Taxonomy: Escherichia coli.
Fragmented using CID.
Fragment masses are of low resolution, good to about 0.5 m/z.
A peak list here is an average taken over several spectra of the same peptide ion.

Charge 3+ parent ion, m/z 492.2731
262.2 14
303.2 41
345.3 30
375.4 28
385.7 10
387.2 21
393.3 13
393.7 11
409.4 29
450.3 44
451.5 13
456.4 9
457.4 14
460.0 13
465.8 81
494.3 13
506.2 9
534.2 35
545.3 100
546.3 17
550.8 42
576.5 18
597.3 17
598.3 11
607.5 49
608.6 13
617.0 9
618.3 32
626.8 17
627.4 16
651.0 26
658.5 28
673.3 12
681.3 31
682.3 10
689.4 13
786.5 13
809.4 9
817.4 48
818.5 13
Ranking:
1. QM[Oxidation]TQLAQLGLLSR, almost certain, 99%
Modified residues: oxidation on M2
Chemical formula: C62H111N19O20S
Calculated mass: 1473.7973 Da
Explained intensity: 58%
Bond coverage: 8 of 12
Protein match: Uronate isomerase (uxaC, P0A8G3)
Residues: 393-405
Organism: Escherichia coli
Residues whose order the peaks leave open: Q1-L5
Annotation: y2 (262.2) | b6 2+ (345.3) | y7 2+ (393.7) | b7 2+ (409.4) | b8 2+ (465.8) | b9 2+ (494.3) | y5 (545.3) | y5 isotope (546.3) | b10 2+ (550.8) | b11 2+ (607.5) | b5 (618.3) | b12 2+ (651.0) | y6 (658.5) | b6 (689.4) | y7 (786.5) | b7 (817.4) | b7 isotope (818.5)